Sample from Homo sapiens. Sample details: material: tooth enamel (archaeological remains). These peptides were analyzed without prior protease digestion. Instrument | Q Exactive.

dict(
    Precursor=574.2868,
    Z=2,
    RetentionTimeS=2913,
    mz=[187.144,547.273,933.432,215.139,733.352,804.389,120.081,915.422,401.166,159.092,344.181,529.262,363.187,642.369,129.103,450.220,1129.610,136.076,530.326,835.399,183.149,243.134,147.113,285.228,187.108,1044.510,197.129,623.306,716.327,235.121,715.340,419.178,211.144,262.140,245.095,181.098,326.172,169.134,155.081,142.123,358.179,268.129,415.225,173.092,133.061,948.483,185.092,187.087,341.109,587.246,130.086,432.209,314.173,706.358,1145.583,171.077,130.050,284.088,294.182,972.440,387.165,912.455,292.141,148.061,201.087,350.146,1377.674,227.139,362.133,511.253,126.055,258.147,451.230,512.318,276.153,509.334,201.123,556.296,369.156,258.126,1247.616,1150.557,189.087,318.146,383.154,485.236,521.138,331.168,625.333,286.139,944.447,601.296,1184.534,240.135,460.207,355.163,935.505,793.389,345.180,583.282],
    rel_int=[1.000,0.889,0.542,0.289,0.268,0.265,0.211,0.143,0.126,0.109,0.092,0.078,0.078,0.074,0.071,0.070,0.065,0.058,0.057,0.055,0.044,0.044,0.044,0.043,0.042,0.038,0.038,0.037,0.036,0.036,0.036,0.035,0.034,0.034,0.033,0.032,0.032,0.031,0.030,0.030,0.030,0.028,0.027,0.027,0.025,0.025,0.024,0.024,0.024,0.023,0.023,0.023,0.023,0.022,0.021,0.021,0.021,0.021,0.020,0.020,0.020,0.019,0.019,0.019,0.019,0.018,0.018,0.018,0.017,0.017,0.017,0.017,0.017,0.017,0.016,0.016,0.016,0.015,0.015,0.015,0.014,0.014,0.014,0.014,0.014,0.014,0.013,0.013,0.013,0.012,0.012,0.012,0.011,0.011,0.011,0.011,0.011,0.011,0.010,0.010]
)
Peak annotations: 187.144 is a2 | 547.273 is y5 | 933.432 is y8 | 215.139 is b2 | 733.352 is y6 | 804.389 is y7 | 915.422 is y8-H2O | 401.166 is int(PSTD) | 159.092 is imm(W) | 344.181 is b3 | 529.262 is y5-H2O | 363.187 is y3 | 129.103 is y1-H2O | 450.220 is y4 | 243.134 is int(LE) | 147.113 is y1 | 197.129 is b2-H2O | 716.327 is y6-NH3 | 715.340 is y6-H2O | 262.140 is y2 | 326.172 is b3-H2O | 268.129 is int(PST-H2O) | 173.092 is int(EA-CO) | 185.092 is int(PS) | 130.086 is y1-NH3 | 432.209 is y4-H2O | 314.173 is int(LEA) | 171.077 is int(ST-H2O) | 387.165 is int(EAW) | 201.087 is int(EA) | 369.156 is int(EAW-H2O) | 258.126 is int(AW) | 189.087 is int(ST) | 286.139 is int(PST) | 601.296 is b5 | 345.180 is y3-H2O | 583.282 is b5-H2O
Plausible peptides:
1) TLEAWPSTDK, 99%
Calculated mass: 1146.5557 Da
Error: +2.9 ppm
Explained intensity: 72%
Bonds covered: 8 of 9
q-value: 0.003
Protein: Amelogenin, X isoform (AMELX, Q99217)
Protein positions: 175-184
Taxon: Homo sapiens
Measured neutral mass: 1146.559 Da